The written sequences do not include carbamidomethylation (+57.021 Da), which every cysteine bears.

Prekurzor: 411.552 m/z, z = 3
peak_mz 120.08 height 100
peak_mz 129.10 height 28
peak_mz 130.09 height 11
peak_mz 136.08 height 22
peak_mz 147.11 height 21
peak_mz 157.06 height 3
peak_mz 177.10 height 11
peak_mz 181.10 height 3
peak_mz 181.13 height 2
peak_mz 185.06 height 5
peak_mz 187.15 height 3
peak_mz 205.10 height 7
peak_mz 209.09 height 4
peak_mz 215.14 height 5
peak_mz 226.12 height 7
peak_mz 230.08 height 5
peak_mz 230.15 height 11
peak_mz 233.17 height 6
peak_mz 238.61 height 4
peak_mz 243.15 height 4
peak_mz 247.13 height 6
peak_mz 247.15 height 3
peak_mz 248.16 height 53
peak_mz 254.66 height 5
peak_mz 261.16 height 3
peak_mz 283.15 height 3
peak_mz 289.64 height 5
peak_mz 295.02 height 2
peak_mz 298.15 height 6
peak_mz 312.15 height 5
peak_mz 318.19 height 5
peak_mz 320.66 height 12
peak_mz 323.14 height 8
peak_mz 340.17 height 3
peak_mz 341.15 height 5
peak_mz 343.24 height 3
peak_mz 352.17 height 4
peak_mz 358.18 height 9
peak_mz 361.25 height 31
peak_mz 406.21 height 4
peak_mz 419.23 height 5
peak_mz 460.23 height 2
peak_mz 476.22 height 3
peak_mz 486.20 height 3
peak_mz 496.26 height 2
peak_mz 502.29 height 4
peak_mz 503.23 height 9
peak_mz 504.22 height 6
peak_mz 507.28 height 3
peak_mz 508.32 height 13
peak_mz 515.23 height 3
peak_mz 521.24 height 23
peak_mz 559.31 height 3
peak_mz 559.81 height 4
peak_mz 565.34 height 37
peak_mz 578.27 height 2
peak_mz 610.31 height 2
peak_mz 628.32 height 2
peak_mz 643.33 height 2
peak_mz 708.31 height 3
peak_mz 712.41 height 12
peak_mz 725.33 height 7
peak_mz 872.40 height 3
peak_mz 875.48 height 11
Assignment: N(deam)NKYFGFITK
Confidence: likely
Runners-up: NN(deam)KYFGFITK (unlikely)
From protein: C-Jun-amino-terminal kinase-interacting protein 1 (MAPK8IP1, Q9UQF2) | Protein positions: 653-662 | Neutral mass: 1231.634 Da
Annotated peaks for the first candidate: imm(F) (120.08), y2 (248.16), y5 (565.34), y3 (361.25), y1-H2O (129.10), b4 (521.24), imm(Y) (136.08), y1 (147.11), y4 (508.32), y6 (712.41), y2-H2O (230.15), y1-NH3 (130.09), internal FG-CO (177.10), y7 (875.48), b4-H2O (503.23), b3 (358.18), internal FG (205.10), b6 (725.33), b4-NH3 (504.22), internal FI-CO (233.17), internal GFI (318.19), b2 (230.08), internal IT (215.14), y4^2+ (254.66), internal GFIT (419.23), b3-NH3 (341.15), y8^2+ (502.29), internal NKY (406.21), internal FGF (352.17), internal NK (243.15), y3-H2O (343.24), b3-H2O (340.17), internal IT-CO (187.15), internal FI (261.16), y9^2+ (559.31), b6-NH3 (708.31), internal YFGF (515.23), b7 (872.40), y3^2+ (181.13), internal KYFG (496.26)

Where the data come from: Species: Homo sapiens. The proteins underwent trypsin digestion. Fragmentation was done with HCD.